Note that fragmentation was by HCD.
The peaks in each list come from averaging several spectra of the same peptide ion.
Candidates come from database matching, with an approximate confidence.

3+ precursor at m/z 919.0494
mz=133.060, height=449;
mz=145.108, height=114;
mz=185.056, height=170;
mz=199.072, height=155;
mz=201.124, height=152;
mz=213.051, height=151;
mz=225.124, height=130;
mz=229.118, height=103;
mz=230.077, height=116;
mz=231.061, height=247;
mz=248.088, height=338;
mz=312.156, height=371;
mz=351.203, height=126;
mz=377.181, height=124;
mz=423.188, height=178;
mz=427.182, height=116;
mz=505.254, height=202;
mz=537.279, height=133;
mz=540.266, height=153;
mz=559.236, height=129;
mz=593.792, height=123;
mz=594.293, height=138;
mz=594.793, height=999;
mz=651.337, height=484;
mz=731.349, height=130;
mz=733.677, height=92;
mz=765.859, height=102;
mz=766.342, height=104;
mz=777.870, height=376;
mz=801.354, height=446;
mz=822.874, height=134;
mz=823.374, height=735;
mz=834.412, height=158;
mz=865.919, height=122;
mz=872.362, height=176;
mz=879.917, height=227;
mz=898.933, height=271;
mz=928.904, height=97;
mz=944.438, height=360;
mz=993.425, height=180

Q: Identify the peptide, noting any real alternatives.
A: (itraq4)-YNTYDK(itraq4)DIC(cam)S(ph)DIELT(ph)DIDN
Assignment confidence: very high, 99%

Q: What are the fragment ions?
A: {"y1": 133.06, "y2": 248.09, "b5": 801.35, "b6^2+": 537.28, "b7^2+": 594.79, "b8^2+": 651.34, "b9^2+": 731.35, "b11^2+": 872.36, "b12^2+": 928.90, "b13^2+": 993.43, "y2-H2O": 230.08, "y2-NH3": 231.06, "y5-H3PO4": 559.24, "b3-H2O": 505.25, "b10-H3PO4^2+": 765.86, "b11-H3PO4^2+": 823.37, "b12-H3PO4^2+": 879.92, "b13-H3PO4^2+": 944.44, "DI-CO internal": 201.12, "DI internal": 229.12, "whole tag": 145.11}

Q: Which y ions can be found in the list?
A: y1 and y2.

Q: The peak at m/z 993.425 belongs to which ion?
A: m/z 993.425 is b13^2+: the first 13 residues (YNTYDKDICSDIE), charge 2+.